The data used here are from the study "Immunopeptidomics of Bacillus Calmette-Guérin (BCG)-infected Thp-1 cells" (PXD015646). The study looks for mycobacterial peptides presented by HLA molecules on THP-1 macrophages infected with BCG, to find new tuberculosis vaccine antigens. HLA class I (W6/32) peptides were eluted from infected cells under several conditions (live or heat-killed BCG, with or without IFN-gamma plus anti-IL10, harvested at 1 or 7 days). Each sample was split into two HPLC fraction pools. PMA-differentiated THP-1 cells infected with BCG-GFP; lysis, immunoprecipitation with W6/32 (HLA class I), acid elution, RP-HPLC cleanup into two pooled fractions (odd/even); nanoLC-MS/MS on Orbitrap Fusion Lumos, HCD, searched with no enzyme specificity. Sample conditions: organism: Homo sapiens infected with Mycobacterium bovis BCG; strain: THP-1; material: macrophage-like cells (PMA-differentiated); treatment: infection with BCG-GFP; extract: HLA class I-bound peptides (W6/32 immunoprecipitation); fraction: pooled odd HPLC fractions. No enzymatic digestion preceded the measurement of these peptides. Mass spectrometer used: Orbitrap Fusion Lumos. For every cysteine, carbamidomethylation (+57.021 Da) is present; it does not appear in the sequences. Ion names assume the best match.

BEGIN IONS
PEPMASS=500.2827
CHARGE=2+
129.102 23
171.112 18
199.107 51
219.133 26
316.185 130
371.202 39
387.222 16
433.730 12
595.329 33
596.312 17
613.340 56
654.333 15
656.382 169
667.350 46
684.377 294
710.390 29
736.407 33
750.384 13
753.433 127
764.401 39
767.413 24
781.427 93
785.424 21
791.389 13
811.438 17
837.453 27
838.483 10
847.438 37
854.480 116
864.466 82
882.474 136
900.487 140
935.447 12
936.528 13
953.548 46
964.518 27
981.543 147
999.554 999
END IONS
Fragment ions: 219.133 (y2) | 316.185 (y3) | 371.202 (b3) | 387.222 (y4) | 595.329 (b5-H2O) | 596.312 (b5-NH3) | 613.340 (b5) | 656.382 (a6) | 667.350 (b6-NH3) | 684.377 (b6) | 753.433 (a7) | 764.401 (b7-NH3) | 781.427 (b7) | 854.480 (a8) | 864.466 (b8-H2O) | 882.474 (b8) | 999.554 (precursor)
First choice: RVDKNAPTV (confidence 99%)
Formula: C42H74N14O14
Calculated mass: 998.5509 Da
Bond coverage: 5 of 8
From protein: Coronin-1A (CORO1A, P31146)
Stretches of unproven order: R1-D3, K4-N5